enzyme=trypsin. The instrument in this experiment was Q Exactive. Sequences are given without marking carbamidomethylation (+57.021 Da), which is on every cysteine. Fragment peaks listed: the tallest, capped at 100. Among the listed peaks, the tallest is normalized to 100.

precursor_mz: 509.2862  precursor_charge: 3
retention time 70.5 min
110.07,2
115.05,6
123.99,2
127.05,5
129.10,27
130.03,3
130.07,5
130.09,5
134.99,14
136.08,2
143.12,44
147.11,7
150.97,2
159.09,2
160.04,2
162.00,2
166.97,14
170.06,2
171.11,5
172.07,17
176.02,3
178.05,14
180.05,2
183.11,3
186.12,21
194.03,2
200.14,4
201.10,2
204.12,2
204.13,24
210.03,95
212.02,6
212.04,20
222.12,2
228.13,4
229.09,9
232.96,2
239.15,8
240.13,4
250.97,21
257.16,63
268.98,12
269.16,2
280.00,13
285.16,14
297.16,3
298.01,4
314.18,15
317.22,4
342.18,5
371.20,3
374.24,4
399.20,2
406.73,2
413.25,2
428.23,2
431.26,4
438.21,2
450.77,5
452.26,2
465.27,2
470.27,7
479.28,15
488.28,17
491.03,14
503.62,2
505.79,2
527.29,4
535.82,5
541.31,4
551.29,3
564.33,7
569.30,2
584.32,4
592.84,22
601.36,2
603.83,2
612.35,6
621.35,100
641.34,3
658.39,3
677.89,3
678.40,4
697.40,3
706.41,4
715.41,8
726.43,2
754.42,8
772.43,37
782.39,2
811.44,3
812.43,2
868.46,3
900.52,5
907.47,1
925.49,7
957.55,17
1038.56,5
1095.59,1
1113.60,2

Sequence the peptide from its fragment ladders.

At charge 3+, a precursor m/z of 509.2862 gives a neutral mass of 1524.837 Da.

y ladder from the C-terminus, baseline water + proton = 19.018:
y1 147.11: +128.09 = K
y2 204.13: +57.02 = G
y3 317.22: +113.09 = L/I
y4 374.24: +57.02 = G
y5 431.26: +57.02 = G
y6 488.28: +57.02 = G
y7 601.36: +113.08 = L/I
y8 658.39: +57.03 = G
y9 715.41: +57.02 = G
y10 772.43: +57.02 = G
y11 900.52: +128.09 = K
y12 957.55: +57.03 = G
How far from the last y ion to MH+? 568.29 = a stretch that the mass alone does not identify

Stepping through the b ions from the N-terminus, beginning from a proton (1.007):
b ion 115.05: +114.04 = a mass that would fit N, or G + G
b ion 172.07: +57.02 = G
b ion 285.16: +113.09 = L/I
b ion 342.18: +57.02 = G
b ion 399.20: +57.02 = G
b ion 569.30: +170.10 = possibly A + V, or G + L/I
b ion 754.42: +185.12 = possibly G + K
b ion 811.44: +57.02 = G
b ion 868.46: +57.02 = G
b ion 925.49: +57.03 = G
b ion 1038.56: +113.07 = L/I
b ion 1095.59: +57.03 = G

From these steps alone: [gap 114.04]GLGG[gap 170.10]GKGGGLGGGLGK. L is written for L/I.

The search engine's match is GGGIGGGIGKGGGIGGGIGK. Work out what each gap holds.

114.04 Da is GG, whose residues add up to 114.043.
170.10 Da is GI, whose residues add up to 170.106.
Whole peptide: calculated 1524.837 Da, measured 1524.837.

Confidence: 99%
Explained peaks: y_1 = 147.11; y_2 = 204.13; y_3 = 317.22; y_4 = 374.24; y_5 = 431.26; y_6 = 488.28; y_7 = 601.36; y_8 = 658.39; y_9 = 715.41; y_10 = 772.43; y_11 = 900.52; y_11++ = 450.77; y_12 = 957.55; y_12++ = 479.28; y_13++ = 535.82; y_14++ = 564.33; y_15++ = 592.84; y_16++ = 621.35; y_17++ = 677.89; y_17+++ = 452.26; y_18++ = 706.41; b_2 = 115.05; b_3 = 172.07; b_4 = 285.16; b_5 = 342.18; b_6 = 399.20; b_8 = 569.30; b_10 = 754.42; b_11 = 811.44; b_12 = 868.46; b_13 = 925.49; b_14 = 1038.56; b_15 = 1095.59; y_1-H2O = 129.10; y_1-NH3 = 130.09; y_2-H2O = 186.12; b_7-H2O = 438.21; b_8-H2O = 551.29; b_13-H2O = 907.47; a_4 = 257.16; a_5 = 314.18; a_6 = 371.20; a_8 = 541.31; a_10 = 726.43; internal GI-CO = 143.12; internal GI = 171.11; internal GGI = 228.13